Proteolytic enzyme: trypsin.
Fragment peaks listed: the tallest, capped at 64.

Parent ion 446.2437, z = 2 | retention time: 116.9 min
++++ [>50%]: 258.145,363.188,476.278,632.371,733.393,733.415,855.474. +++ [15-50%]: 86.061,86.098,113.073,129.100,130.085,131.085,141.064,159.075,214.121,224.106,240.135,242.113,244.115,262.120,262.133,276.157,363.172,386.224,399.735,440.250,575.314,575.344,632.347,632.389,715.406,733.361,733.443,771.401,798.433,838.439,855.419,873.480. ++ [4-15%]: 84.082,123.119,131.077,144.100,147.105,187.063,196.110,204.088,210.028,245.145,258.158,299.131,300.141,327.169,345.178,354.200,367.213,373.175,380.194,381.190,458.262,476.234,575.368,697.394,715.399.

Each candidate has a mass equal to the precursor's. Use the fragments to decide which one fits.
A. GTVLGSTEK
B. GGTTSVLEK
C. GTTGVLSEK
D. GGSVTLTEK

GTTGVLSEK, option C. b and y ions with a match: 5 for A, 2 for B, 8 for C and 1 for D.

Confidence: very high
Assignments:
- 84.08: immonium K-NH3
- 86.10: immonium L/I
- 130.09: y1-NH3+
- 131.09: a2+
- 141.06: b2-H2O+
- 159.08: b2+
- 242.11: b3-H2O+
- 258.15: y2-H2O+
- 276.16: y2+
- 299.13: b4-H2O+
- 345.18: y3-H2O+
- 363.19: y3+
- 367.21: y7++
- 458.26: y4-H2O+
- 476.28: y4+
- 575.34: y5+
- 632.37: y6+
- 715.40: y7-H2O+
- 733.42: y7+